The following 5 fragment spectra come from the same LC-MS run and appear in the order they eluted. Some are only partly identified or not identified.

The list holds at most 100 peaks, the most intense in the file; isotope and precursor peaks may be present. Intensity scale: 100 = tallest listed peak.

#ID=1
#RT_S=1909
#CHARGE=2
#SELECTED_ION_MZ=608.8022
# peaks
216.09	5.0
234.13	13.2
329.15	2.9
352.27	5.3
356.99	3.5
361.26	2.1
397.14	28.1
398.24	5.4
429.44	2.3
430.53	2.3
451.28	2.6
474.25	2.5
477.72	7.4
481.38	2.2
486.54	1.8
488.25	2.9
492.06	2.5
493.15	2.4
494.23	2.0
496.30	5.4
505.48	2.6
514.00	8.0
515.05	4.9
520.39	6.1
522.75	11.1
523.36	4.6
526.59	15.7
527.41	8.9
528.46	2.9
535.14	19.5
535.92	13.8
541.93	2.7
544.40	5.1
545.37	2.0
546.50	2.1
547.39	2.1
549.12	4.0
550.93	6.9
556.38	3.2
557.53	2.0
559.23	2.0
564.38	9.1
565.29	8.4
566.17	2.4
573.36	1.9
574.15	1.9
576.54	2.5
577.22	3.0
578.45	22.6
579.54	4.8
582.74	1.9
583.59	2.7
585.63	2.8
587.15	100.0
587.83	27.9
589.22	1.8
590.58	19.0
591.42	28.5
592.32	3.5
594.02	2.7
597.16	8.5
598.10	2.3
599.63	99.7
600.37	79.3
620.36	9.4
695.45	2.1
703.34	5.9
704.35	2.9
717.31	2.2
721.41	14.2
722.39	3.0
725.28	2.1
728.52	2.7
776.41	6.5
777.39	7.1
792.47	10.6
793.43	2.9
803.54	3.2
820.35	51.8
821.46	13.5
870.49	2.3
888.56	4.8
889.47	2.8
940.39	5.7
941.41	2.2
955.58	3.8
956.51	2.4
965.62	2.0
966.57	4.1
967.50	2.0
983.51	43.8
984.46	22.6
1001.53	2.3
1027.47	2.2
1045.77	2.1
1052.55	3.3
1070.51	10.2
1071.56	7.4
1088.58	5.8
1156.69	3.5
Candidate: [Carbamyl]-ERYQTVYSK 75%
Marked peaks: 234.13 y2 | 397.14 y3 | 496.30 y4 | 597.16 y5 | 888.56 y7 | 522.75 y8^2 | 329.15 b2 | 620.36 b4 | 721.41 b5 | 820.35 b6 | 983.51 b7 | 1070.51 b8 | 216.09 y2-18 | 870.49 y7-18 | 514.00 y8-18^2 | 474.25 b3-18 | 703.34 b5-18 | 1052.55 b8-18 | 792.47 a6 | 599.63 p-18^2 | 398.24 y3 isotope | 598.10 y5 isotope | 722.39 b5 isotope | 821.46 b6 isotope | 889.47 y7 isotope | 984.46 b7 isotope | 1071.56 b8 isotope

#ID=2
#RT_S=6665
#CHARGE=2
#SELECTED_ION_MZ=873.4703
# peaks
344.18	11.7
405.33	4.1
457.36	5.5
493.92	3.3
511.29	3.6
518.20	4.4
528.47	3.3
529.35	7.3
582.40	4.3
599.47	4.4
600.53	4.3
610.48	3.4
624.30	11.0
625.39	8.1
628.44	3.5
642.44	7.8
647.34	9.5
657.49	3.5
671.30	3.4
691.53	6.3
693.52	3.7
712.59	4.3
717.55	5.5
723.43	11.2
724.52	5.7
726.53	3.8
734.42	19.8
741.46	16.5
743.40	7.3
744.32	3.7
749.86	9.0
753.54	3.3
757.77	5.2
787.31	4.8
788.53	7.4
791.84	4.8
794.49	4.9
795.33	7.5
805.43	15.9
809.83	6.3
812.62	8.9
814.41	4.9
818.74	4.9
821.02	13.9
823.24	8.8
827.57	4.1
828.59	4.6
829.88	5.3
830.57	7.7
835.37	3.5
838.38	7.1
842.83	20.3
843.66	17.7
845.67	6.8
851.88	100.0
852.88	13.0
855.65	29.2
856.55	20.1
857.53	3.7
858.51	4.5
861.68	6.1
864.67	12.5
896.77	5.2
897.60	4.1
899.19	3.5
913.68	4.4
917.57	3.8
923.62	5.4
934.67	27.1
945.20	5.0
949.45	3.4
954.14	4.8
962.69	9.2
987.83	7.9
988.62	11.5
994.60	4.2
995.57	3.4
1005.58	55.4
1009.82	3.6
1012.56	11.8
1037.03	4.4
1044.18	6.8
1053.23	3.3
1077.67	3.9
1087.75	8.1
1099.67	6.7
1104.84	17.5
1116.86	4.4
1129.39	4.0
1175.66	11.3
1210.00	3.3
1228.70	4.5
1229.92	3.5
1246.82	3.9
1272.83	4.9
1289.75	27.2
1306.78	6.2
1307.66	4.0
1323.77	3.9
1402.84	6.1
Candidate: TELINAVAEASELSK[Carbamyl]K 90%
Modifications: carbamylation on K15 | Explained intensity: 37%
Marked peaks: 405.33 y3 | 647.34 y5 | 734.42 y6 | 805.43 y7 | 934.67 y8 | 1005.58 y9 | 1175.66 y11 | 1289.75 y12 | 1402.84 y13 | 823.24 y15^2 | 344.18 b3 | 457.36 b4 | 642.44 b6 | 741.46 b7 | 812.62 b8 | 1012.56 b10 | 1099.67 b11 | 1228.70 b12 | 788.53 y7-17 | 917.57 y8-17 | 988.62 y9-17 | 624.30 b6-18 | 723.43 b7-18 | 794.49 b8-18 | 994.60 b10-18 | 1323.77 b13-18 | 864.67 p-18^2

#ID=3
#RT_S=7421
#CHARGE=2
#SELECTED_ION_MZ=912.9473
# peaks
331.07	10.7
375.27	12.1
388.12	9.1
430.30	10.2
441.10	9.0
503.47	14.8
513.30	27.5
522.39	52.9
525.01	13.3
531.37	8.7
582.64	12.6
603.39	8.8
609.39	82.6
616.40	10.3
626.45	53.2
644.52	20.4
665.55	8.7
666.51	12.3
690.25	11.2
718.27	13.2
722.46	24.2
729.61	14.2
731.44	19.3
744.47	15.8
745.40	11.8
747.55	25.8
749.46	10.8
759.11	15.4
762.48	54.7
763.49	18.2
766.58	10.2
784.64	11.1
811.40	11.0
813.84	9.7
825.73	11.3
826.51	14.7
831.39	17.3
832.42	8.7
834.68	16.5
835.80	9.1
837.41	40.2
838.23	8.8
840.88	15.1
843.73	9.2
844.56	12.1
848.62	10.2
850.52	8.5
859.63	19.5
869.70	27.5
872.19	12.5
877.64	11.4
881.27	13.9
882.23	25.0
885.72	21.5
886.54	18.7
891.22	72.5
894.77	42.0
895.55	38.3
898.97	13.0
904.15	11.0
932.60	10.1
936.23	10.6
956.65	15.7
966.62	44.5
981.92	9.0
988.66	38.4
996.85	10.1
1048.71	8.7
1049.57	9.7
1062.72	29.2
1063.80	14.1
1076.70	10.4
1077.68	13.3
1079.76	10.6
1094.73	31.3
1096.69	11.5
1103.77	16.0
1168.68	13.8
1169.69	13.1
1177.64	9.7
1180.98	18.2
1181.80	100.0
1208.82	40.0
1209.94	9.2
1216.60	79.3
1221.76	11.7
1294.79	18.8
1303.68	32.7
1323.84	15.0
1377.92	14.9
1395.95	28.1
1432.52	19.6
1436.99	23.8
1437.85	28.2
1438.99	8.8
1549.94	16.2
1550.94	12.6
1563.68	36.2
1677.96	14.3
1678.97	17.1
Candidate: [Carbamyl]-TADVTLSQEDISFIDK 90%
Modifications: carbamylation on the N-terminus | Explained intensity: 41%
Marked peaks: 375.27 y3 | 522.39 y4 | 609.39 y5 | 722.46 y6 | 837.41 y7 | 966.62 y8 | 1094.73 y9 | 1181.80 y10 | 1294.79 y11 | 1395.95 y12 | 331.07 b3 | 430.30 b4 | 531.37 b5 | 644.52 b6 | 731.44 b7 | 859.63 b8 | 988.66 b9 | 1216.60 b11 | 1303.68 b12 | 1563.68 b14 | 1678.97 b15 | 513.30 b5-18 | 626.45 b6-18 | 616.40 a6 | 904.15 p-18^2 | 838.23 y7 isotope

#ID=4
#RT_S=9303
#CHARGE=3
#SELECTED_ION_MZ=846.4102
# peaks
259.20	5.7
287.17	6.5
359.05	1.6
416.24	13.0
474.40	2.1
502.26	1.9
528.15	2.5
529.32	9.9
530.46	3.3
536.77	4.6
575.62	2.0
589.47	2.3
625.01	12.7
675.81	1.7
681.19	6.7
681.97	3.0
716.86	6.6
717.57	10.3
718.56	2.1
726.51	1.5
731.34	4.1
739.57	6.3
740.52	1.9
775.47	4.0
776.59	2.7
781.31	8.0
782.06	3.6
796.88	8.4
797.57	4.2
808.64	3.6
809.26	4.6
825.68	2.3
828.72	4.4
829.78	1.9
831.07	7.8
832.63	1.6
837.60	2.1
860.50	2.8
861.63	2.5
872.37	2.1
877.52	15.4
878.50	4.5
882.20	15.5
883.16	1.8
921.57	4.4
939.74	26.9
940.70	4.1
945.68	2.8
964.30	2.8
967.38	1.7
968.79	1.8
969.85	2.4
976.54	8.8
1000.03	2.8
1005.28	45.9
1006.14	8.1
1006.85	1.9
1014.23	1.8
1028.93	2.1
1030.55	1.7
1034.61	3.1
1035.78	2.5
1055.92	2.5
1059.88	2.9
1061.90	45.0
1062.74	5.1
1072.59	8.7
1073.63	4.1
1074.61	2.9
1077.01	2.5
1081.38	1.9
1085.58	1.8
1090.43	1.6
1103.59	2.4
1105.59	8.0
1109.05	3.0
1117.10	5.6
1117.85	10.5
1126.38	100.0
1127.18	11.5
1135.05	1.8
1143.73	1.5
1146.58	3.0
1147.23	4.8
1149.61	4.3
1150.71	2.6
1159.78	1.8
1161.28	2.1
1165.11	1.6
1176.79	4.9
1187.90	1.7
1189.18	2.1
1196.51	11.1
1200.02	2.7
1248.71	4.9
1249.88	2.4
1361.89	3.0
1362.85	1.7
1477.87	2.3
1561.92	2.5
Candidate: [Carbamyl]-MDFKQEVLDVLAEVC[Carbamidomethyl]QDDIVK 85%
Modifications: carbamylation on the N-terminus and carbamidomethylation on C15 | Explained intensity: 22%
Marked peaks: 474.40 y4 | 589.47 y5 | 717.57 y6 | 877.52 y7 | 976.54 y8 | 1105.59 y9 | 1176.79 y10 | 809.26 y14^2 | 921.57 b7 | 1034.61 b8 | 1149.61 b9 | 1248.71 b10 | 625.01 b10^2 | 1361.89 b11 | 1561.92 b13 | 781.31 b13^2 | 831.07 b14^2 | 1146.58 b19^2 | 1196.51 b20^2 | 860.50 y7-17 | 718.56 y6 isotope | 878.50 y7 isotope | 1035.78 b8 isotope | 1150.71 b9 isotope | 1249.88 b10 isotope | 1362.85 b11 isotope

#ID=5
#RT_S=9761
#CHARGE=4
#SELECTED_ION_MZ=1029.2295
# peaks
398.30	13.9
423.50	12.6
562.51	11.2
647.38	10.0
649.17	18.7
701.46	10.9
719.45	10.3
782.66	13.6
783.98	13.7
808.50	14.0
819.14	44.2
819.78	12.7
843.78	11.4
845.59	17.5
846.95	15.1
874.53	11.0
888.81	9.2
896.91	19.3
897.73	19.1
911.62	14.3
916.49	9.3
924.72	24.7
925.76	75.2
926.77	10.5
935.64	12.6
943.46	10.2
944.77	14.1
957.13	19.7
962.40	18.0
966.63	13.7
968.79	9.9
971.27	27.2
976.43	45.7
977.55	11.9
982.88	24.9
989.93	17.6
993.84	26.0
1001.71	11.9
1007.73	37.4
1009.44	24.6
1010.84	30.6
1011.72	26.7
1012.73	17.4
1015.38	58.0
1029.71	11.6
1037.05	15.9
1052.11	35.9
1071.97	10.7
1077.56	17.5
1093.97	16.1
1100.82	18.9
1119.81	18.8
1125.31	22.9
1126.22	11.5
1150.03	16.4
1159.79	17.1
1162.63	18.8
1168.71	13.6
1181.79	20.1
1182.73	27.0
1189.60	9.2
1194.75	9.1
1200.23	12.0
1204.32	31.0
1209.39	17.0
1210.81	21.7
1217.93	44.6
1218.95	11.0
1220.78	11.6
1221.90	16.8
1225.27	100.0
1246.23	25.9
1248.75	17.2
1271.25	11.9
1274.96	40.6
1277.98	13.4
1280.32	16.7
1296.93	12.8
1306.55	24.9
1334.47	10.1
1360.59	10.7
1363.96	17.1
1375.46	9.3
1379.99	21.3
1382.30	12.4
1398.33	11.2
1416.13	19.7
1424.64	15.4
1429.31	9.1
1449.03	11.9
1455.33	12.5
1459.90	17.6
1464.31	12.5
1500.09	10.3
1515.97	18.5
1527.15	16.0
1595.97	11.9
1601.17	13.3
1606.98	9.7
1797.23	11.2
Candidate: unknown

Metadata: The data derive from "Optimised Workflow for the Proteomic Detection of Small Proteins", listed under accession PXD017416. Origin (species): Bacillus subtilis subsp. subtilis str. 168. Recorded for this sample: strain: 168 trp+; material: cells; extract: Lys-C digest; method: LTQ Orbitrap Elite, CID. Fragmented using CID. Fragment masses are of low resolution, good to about 0.5 m/z.